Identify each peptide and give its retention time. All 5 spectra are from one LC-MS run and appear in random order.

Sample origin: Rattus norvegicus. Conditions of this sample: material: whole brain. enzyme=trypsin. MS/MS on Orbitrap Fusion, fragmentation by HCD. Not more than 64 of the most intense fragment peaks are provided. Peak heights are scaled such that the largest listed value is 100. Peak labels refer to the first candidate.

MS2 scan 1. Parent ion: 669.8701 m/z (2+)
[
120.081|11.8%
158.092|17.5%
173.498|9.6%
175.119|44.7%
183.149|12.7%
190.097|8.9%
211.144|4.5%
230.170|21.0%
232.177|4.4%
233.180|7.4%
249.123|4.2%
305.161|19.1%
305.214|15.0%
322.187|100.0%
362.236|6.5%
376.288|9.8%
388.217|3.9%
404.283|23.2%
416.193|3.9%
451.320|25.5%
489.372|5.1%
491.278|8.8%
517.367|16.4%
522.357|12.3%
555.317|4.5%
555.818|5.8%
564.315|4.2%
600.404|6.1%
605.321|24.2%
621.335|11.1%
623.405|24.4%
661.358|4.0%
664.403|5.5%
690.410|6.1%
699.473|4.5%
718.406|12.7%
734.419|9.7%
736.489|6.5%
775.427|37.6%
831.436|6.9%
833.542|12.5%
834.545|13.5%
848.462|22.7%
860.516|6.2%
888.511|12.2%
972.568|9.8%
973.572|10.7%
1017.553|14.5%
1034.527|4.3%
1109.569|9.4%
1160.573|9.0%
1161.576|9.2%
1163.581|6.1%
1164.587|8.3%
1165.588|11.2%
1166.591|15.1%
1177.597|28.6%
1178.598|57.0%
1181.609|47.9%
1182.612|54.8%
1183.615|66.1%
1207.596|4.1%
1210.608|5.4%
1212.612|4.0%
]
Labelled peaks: 175.119 (y1+), 322.187 (y2+), 564.315 (y4+), 621.335 (y5+), 734.419 (y6+), 848.462 (y7+), 362.236 (b1+), 491.278 (b2+), 605.321 (b3+), 718.406 (b4+), 775.427 (b5+), 888.511 (b6+), 1017.553 (b7+), 158.092 (y1-NH3+), 305.161 (y2-NH3+), 831.436 (y7-NH3+), 690.410 (a4+), 860.516 (a6+), 661.358 (precursor-NH3++), 120.081 (F immonium), 305.214 (intact tag)
Top candidate: [+304.2071]-GENLGLEFR
Certainty: almost certain, 99%
Probably co-isolated: [+304.2071]-VIM[+15.9949]VTGDHPITAK[+304.2071], 3+, precursor 669.39. Ions: 451.320 (y1+), 517.367 (b2+), 522.357 (y2+), 623.405 (y3+), 664.403 (b3+), 736.489 (y4+), 833.542 (y5+)
Elution time: 50.4 minutes

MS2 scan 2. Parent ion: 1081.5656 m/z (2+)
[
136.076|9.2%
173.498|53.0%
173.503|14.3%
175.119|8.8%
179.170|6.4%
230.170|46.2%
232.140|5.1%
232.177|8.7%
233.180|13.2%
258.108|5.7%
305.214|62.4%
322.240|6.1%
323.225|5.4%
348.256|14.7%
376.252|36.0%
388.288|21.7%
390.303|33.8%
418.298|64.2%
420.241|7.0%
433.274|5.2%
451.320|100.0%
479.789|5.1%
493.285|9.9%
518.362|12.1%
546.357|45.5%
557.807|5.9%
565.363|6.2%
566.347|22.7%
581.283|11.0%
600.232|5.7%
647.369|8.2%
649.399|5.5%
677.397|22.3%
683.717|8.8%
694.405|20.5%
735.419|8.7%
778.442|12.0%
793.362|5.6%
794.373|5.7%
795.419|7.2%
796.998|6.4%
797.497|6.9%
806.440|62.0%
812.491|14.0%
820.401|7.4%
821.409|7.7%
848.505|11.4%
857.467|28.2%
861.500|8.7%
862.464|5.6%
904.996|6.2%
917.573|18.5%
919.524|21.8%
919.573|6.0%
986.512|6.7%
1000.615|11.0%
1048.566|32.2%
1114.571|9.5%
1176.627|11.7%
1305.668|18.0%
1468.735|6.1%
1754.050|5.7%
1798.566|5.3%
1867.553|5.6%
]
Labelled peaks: 451.320 (y1+), 566.347 (y2+), 694.405 (y3+), 857.467 (y4+), 986.512 (y5+), 1114.571 (y6+), 418.298 (b1+), 546.357 (b2+), 677.397 (b3+), 806.440 (b4+), 919.524 (b5+), 1048.566 (b6+), 1176.627 (b7+), 1305.668 (b8+), 1468.735 (b9+), 390.303 (a1+), 518.362 (a2+), 649.399 (a3+), 778.442 (a4+), 258.108 (int(EQ)), 136.076 (Y immonium), 305.214 (intact tag)
Top candidate: [+304.2071]-LQMELEQEYQDK[+304.2071]
Certainty: almost certain, 99%
Elution time: 71.7 minutes

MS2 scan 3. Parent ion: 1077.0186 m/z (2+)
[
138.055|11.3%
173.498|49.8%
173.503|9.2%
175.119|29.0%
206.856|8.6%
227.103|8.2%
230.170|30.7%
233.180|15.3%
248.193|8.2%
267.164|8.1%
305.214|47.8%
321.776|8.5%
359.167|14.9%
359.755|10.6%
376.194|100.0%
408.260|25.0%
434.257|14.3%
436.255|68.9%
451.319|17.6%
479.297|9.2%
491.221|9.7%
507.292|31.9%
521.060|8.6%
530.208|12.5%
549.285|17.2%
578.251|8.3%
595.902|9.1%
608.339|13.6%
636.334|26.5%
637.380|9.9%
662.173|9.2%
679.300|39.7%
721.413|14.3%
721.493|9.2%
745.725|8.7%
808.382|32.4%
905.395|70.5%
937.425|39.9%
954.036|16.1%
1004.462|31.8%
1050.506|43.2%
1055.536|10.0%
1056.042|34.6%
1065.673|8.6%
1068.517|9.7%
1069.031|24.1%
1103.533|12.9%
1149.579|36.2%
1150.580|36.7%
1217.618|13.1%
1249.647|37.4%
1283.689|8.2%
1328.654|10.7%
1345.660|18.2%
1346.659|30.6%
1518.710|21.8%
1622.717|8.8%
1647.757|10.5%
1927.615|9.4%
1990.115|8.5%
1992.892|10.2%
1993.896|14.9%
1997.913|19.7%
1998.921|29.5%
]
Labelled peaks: 175.119 (y1+), 376.194 (y3+), 491.221 (y4+), 578.251 (y5+), 679.300 (y6+), 905.395 (y8+), 1004.462 (y9+), 1103.533 (y10+), 1345.660 (y12+), 436.255 (b1+), 507.292 (b2+), 636.334 (b3+), 808.382 (b5+), 937.425 (b6+), 1050.506 (b7+), 1149.579 (b8+), 359.167 (y3-NH3+), 408.260 (a1+), 479.297 (a2+), 608.339 (a3+), 1068.517 (precursor-NH3++), 227.103 (int(PE)), 530.208 (int(PETSD)), 305.214 (intact tag), 1150.580 (b8+ isotope)
Top candidate: [+304.2071]-MAEGDELVVPETSDNSR
Certainty: almost certain, 99%
Elution time: 48.2 minutes

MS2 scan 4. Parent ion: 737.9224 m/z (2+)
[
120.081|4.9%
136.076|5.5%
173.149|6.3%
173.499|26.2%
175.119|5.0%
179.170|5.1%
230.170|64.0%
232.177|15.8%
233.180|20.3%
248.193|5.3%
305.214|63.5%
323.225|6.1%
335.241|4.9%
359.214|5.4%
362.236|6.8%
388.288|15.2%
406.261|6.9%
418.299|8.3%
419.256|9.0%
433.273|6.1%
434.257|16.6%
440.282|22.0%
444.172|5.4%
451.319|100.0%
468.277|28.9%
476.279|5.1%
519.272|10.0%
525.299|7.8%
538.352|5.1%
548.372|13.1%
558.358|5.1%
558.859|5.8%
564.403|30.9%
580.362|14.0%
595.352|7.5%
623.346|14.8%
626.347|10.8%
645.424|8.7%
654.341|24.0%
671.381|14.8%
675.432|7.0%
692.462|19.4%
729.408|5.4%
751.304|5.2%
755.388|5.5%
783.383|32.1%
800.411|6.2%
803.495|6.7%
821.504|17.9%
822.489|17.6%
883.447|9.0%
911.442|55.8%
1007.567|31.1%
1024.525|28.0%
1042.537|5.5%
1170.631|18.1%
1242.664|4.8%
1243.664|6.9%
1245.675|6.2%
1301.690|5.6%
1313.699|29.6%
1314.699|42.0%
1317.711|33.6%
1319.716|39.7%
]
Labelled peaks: 451.319 (y1+), 564.403 (y2+), 692.462 (y3+), 821.504 (y4+), 1007.567 (y6+), 468.277 (b1+), 525.299 (b2+), 654.341 (b3+), 783.383 (b4+), 911.442 (b5+), 1024.525 (b6+), 675.432 (y3-NH3+), 803.495 (y4-H2O+), 440.282 (a1+), 626.347 (a3+), 755.388 (a4+), 883.447 (a5+), 729.408 (precursor-NH3++), 444.172 (int(GEEQ)), 136.076 (Y immonium), 305.214 (intact tag)
Top candidate: [+304.2071]-YGEEQLK[+304.2071]
Certainty: almost certain, 99%
Elution time: 31.7 minutes

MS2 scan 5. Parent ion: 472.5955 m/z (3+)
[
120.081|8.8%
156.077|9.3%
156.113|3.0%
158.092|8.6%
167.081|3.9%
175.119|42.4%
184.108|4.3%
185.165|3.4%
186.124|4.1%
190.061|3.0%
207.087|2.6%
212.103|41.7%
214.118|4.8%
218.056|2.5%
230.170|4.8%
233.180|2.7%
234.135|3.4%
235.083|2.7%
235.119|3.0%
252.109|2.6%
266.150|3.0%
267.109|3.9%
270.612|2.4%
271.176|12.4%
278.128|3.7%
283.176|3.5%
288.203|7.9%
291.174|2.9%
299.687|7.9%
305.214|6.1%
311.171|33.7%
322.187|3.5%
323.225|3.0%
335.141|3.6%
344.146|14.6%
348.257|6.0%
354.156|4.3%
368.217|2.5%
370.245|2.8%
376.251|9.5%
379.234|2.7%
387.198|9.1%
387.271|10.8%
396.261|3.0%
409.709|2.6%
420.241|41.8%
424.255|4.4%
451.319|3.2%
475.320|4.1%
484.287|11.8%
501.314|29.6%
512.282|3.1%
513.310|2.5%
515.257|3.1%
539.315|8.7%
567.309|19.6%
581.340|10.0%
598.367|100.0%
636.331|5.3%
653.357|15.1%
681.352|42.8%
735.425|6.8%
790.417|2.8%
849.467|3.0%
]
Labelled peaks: 175.119 (y1+), 288.203 (y2+), 387.271 (y3+), 501.314 (y4+), 598.367 (y5+), 299.687 (y5++), 735.425 (y6+), 368.217 (y6++), 849.467 (y7+), 420.241 (b1+), 567.309 (b2+), 681.352 (b3+), 409.709 (b4++), 515.257 (b6++), 158.092 (y1-NH3+), 271.176 (y2-NH3+), 370.245 (y3-NH3+), 484.287 (y4-NH3+), 581.340 (y5-NH3+), 291.174 (y5-NH3++), 539.315 (a2+), 653.357 (a3+), 184.108 (int(PN-CO)), 186.124 (int(NV-CO)), 212.103 (int(PN)), 214.118 (int(NV)), 235.119 (int(HP)), 252.109 (int(NH)), 311.171 (int(PNV)), 424.255 (int(PNVI)), 120.081 (F immonium), 305.214 (intact tag)
Top candidate: [+304.2071]-DFNHPNVIR
Certainty: almost certain, 99%
Elution time: 24.6 minutes